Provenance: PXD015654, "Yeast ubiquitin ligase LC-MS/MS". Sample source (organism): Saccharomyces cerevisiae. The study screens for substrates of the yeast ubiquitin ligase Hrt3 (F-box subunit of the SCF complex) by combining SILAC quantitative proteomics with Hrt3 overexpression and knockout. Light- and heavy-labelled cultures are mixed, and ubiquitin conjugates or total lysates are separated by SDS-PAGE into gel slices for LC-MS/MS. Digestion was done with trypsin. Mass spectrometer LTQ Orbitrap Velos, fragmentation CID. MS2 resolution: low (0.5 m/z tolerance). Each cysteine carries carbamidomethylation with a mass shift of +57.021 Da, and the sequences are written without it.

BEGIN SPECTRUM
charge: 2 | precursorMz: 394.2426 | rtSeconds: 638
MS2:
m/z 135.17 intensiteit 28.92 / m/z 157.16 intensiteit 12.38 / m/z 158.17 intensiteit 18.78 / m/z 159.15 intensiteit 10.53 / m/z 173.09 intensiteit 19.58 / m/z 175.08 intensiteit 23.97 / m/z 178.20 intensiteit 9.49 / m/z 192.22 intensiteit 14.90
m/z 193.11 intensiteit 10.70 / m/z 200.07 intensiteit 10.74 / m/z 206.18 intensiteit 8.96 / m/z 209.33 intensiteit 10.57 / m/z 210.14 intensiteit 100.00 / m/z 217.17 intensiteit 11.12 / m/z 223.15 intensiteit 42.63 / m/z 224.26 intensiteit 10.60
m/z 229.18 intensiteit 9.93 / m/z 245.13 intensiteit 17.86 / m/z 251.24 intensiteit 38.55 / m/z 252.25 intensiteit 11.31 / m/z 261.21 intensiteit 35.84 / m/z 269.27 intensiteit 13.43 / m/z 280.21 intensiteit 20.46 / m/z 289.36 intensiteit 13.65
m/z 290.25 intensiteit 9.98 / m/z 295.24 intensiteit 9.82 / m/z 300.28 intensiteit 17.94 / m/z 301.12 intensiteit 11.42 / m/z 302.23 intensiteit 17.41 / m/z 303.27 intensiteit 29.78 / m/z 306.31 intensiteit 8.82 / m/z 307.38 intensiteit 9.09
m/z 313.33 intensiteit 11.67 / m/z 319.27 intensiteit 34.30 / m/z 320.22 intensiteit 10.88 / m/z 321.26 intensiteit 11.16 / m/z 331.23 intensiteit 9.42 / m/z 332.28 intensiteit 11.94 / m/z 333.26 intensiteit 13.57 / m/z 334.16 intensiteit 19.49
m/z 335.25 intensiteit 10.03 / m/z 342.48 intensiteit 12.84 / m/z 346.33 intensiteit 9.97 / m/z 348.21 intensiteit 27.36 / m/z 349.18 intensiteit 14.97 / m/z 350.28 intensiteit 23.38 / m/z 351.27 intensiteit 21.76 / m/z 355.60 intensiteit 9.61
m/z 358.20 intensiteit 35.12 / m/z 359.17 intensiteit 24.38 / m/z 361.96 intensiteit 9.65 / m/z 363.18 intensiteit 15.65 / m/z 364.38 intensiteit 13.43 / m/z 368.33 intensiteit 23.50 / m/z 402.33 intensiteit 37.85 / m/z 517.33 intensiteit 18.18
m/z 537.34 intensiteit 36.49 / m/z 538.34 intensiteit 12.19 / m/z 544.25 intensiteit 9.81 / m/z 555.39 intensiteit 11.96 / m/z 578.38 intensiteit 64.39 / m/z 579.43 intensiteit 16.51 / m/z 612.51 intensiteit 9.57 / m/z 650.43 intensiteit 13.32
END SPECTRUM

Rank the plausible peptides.
HIIVDGK(+6.02)
Confidence: 95%

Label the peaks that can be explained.
135.17: y1-H2O | 210.14: y2 | 223.15: a2 | 251.24: b2 | 346.33: b3-H2O | 537.34: y5 | 538.34: y5 isotope | 578.38: b5 | 579.43: b5 isotope | 650.43: y6